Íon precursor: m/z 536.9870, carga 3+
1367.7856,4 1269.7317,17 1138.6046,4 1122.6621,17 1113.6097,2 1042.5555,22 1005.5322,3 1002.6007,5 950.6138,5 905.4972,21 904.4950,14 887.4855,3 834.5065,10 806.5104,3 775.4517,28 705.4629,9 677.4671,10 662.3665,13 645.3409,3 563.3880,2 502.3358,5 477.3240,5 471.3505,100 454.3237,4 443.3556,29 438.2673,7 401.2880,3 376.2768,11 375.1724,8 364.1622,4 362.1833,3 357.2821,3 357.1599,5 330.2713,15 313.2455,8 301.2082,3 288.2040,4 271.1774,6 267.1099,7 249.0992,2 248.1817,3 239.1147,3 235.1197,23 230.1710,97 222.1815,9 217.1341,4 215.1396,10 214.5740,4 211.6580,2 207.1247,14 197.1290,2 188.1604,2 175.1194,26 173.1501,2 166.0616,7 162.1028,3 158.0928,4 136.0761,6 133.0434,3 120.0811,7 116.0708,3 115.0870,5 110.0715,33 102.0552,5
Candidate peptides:
1) K[+229.1629]LPHELC[+57.0215]TLIR	70%
2) [+229.1629]-KLPHELC[+57.0215]TLIR	30%
Protein: Mitochondrial-processing peptidase subunit alpha (PMPCA, Q10713)
Protein's organism: Homo sapiens
Observed mass: 1607.939 Da
Assignments, assuming the first: imm E = 102.0552, imm H = 110.0715, imm C(cam) = 133.0434, y1-NH3 = 158.0928, y1 = 175.1194, internal TL-H2O = 197.1290, internal PH-CO = 207.1247, internal TL = 215.1396, tag ion = 230.1710, internal PH = 235.1197, internal HE-CO = 239.1147, internal HE-H2O = 249.0992, internal HE = 267.1099, y2-NH3 = 271.1774, y2 = 288.2040, a1 = 330.2713, internal LC[+57.0215]T-H2O = 357.1599, internal PHE = 364.1622, internal LC[+57.0215]T = 375.1724, y3 = 401.2880, a2 = 443.3556, b2-NH3 = 454.3237, b2 = 471.3505, y4 = 502.3358, y5-NH3 = 645.3409, y5 = 662.3665, a4 = 677.4671, b4 = 705.4629, y6 = 775.4517, a5 = 806.5104, b5 = 834.5065, y7 = 904.4950, y9 = 1138.6046

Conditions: Sample source (organism): Homo sapiens. Sample details: strain: iPSC line with NKX2-1 GFP and SFTPC tdTomato reporters; material: iPSC-derived alveolar epithelial type 2 cells; genotype: doxycycline-inducible KRAS G12D in AAVS1; extract: whole proteome; tmt mix: doxycycline vs vehicle. Digestion enzyme: trypsin. Instrument of acquisition: Q Exactive HF-X. These are deconvoluted peaks, so an ion of higher charge, the precursor included, can appear at its 1+ m/z.